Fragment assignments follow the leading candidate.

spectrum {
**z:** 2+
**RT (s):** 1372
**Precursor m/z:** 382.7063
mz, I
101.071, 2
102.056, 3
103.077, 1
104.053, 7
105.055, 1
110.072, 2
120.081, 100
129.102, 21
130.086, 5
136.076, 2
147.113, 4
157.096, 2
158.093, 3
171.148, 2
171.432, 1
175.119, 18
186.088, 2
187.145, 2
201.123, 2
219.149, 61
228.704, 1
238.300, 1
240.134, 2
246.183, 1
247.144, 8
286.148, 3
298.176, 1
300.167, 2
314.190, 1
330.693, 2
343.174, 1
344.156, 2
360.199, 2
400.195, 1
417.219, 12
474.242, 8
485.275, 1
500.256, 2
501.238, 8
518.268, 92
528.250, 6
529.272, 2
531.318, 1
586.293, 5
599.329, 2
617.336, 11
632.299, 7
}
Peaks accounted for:
  101.071 imm. Q
  120.081 imm. F
  158.093 y1-NH3
  175.119 y1
  186.088 internal-GQ
  201.123 internal-VT
  219.149 a2
  247.144 b2
  286.148 y2-NH3
  300.167 y6-H2O++
  343.174 y3-NH3
  344.156 internal-TGGQ
  360.199 y3
  400.195 y4-NH3
  417.219 y4
  500.256 y5-H2O
  501.238 y5-NH3
  518.268 y5
  599.329 y6-H2O
  617.336 y6
Peptide call: FVTGGQR
Confidence: confident, 99%
Modifications: none | Formula: C33H53N11O10 | Calculated monoisotopic mass: 763.3977 Da | Error: +0.5 ppm | Bond coverage: 5 of 6 | Species: Homo sapiens | Neutral mass: 763.398 Da | Residues the ladder does not order: G5-Q6

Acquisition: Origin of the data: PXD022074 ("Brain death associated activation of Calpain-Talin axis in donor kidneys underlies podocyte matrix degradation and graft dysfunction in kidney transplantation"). Biological source: Homo sapiens. The study asks whether proteolytic degradation of podocyte cytoskeletal proteins in kidneys donated after brain death relates to post-transplant graft dysfunction. Pooled donor kidney biopsies from suboptimal and good outcome groups were separated by SDS-PAGE, and gel lanes were cut into slices for protein topography and migration analysis (PROTOMAP). Each pool was run in two aliquot lanes. Biopsies homogenised in RIPA with inhibitors; pools of five per outcome separated by SDS-PAGE, lanes cut into horizontal slices, in-gel reduction, alkylation and trypsin digestion; nano-UHPLC-MS/MS on Q Exactive HF, label-free. Sample details: run type: fraction series; material: kidney cortex biopsy, pooled; fraction: gel slice 10. Digest: trypsin. Mass spectrometer used: Q Exactive HF.